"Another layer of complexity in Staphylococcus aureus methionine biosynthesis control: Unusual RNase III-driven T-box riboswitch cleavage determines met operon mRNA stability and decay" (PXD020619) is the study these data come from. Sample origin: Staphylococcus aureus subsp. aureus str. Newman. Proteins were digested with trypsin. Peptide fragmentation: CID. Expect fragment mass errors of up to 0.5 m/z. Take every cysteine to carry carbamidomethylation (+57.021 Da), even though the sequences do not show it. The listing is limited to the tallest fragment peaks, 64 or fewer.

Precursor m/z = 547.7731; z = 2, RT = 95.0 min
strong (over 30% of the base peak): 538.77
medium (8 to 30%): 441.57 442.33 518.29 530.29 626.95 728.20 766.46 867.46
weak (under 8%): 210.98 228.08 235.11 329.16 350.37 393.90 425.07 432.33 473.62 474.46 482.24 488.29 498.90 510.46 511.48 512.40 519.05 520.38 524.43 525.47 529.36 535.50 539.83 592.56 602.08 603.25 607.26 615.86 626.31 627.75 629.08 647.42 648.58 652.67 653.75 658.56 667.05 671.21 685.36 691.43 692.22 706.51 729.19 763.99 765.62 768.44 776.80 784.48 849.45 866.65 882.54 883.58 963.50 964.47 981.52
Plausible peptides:
1. INTYDWFK[Label:13C(6)15N(2)]	99%
Precursor error: -0.7 ppm
Explained intensity: 49%
Cleavages seen: 5 of 7
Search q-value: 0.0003
Protein match: Pyruvate ferredoxin oxidoreductase, beta subunit (porB, A0A0H3KCH0)
Precursor neutral mass: 1093.532 Da
Order not shown by the fragments: W6-K8
Assigned peaks: b2 (228.08), b3 (329.16), y3 (488.29), precursor-H2O(2+) (538.77), y4 (603.25), y5 (766.46), y6-H2O (849.45), y6 (867.46), y7-H2O (963.50), y7 (981.52)